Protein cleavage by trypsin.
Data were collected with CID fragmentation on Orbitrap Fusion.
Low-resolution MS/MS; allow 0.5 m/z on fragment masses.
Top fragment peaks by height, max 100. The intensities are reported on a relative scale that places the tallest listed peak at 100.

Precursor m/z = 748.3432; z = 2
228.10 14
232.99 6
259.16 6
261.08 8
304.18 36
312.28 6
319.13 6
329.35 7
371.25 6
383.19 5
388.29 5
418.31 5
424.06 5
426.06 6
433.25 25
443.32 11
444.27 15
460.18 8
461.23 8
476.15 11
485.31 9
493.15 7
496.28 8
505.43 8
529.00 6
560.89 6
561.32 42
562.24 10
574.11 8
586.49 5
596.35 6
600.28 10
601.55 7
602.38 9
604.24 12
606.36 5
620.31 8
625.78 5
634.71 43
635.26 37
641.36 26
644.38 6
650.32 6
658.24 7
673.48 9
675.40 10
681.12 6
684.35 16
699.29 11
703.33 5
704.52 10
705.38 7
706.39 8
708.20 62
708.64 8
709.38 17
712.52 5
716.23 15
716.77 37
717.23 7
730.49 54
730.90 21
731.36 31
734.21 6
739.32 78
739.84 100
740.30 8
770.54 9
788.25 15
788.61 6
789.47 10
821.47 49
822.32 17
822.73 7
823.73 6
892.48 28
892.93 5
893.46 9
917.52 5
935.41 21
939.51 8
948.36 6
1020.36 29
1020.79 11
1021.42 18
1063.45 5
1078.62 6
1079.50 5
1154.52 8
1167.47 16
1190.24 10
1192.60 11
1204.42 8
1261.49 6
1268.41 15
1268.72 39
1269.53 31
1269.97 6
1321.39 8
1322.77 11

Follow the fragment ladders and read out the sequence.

For precursor m/z 748.3432 and charge 2+: neutral mass 1494.672 Da.

Starting from water plus a proton (19.018), the y series reads from the C-terminus:
y2 304.18: +285.16 = a mass that would fit E + R, or V + W
y3 433.25: +129.07 = E
y4 561.32: +128.07 = K/Q
y5 708.20: +146.88 = possibly F, or M(+15.99)
y6 821.47: +113.27 = L/I
y7 892.48: +71.01 = A
y8 1020.36: +127.88 = K/Q
y9 1167.47: +147.11 = possibly F, or M(+15.99)
y10 1268.72: +101.25 = T
What remains between the final y ion and the whole peptide (MH+)? 226.96 = a mass that would fit A + R, or K/Q + V, or L/I + N

b ladder (N-terminus first), start = proton (1.007):
b2 228.10: +227.09 = a mass that would fit A + R, or K/Q + V, or L/I + N
b3 329.35: +101.25 = T
b4 476.15: +146.80 = possibly F, or M(+15.99)
b5 604.24: +128.09 = K/Q
b6 675.40: +71.16 = A
b7 788.25: +112.85 = L/I
b8 935.41: +147.16 = possibly F, or M(+15.99)
b9 1063.45: +128.04 = K/Q
b10 1192.60: +129.15 = E
The whole peptide (MH+ - H2O) lies 285.07 above the last b ion, matching a mass that would fit E + R, or V + W

These singly charged ions give only part of the sequence: {227.09}T{146.80}(K/Q)AL{147.16}(K/Q)E{285.16}. L stands for leucine or isoleucine, which have the same mass.

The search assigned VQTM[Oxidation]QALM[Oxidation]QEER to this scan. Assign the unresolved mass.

The gap of 227.09 is VQ, calculated 227.127.
The gap of 146.80 is M[Oxidation], calculated 147.035.
The gap of 147.16 is M[Oxidation], calculated 147.035.
The gap of 285.16 is ER, calculated 285.144.
Calculated mass 1494.681 Da; observed 1494.672 Da.

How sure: 0.99
Fragment annotation:
mz,ion
228.10,b2
304.18,y2
312.28,b3-NH3
329.35,b3
433.25,y3
476.15,b4
561.32,y4
562.24,y4 isotope
586.49,b5-H2O
604.24,b5
634.71,y10++
658.24,b6-NH3
675.40,b6
708.20,y5
739.84,parent-H2O++
770.54,b7-H2O
788.25,b7
821.47,y6
822.32,y6 isotope
892.48,y7
917.52,b8-H2O
935.41,b8
1020.36,y8
1063.45,b9
1167.47,y9
1192.60,b10
1268.72,y10
1269.53,y10 isotope